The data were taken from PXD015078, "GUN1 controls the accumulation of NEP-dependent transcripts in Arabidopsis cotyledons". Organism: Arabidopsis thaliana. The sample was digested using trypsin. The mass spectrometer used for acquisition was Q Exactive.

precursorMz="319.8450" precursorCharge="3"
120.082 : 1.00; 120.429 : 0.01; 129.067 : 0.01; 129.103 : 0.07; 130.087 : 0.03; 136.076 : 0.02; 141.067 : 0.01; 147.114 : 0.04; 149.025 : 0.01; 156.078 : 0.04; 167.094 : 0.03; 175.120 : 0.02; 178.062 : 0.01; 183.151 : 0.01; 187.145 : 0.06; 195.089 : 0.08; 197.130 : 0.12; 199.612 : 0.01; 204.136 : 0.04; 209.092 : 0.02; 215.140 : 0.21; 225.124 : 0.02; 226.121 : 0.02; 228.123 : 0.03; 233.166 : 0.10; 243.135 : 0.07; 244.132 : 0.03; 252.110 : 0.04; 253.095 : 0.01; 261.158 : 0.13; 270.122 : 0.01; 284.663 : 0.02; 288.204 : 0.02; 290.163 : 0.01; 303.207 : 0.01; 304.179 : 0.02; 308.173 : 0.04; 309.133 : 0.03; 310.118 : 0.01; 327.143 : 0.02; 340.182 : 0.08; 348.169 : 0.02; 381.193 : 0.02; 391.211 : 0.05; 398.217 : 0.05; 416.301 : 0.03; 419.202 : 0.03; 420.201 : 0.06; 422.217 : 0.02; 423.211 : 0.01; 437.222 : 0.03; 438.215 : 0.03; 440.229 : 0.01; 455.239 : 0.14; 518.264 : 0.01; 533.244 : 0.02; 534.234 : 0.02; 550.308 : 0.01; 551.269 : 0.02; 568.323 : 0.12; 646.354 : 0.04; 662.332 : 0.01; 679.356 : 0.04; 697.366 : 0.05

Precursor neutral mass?
It is 956.513 Da, since (m/z − 1.00728) × 3 gives that value.

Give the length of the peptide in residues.
A total of 8 residues.

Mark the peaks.
120.082 [imm F] | 129.103 [y1-H2O] | 130.087 [y1-NH3] | 147.114 [y1] | 167.094 [internal GH-CO] | 195.089 [internal GH] | 199.612 [y3²⁺] | 215.140 [internal LE-CO] | 225.124 [internal LE-H2O] | 228.123 [y4²⁺] | 233.166 [a2] | 243.135 [internal LE] | 244.132 [y2-NH3] | 252.110 [internal HN] | 261.158 [b2] | 284.663 [y5²⁺] | 308.173 [internal LGH] | 309.133 [internal GHN] | 340.182 [b6-H2O²⁺] | 381.193 [y3-NH3] | 398.217 [y3] | 422.217 [internal LGHN] | 438.215 [y4-NH3] | 455.239 [y4] | 568.323 [y5] | 679.356 [b6-H2O] | 697.366 [b6]

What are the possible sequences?
FLELGHNK
Conf.: high

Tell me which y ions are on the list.
y1, y3, y4 and y5.

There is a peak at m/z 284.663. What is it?
The signal at m/z 284.663 corresponds to y5²⁺, namely the last 5 residues (LGHNK), charge 2+.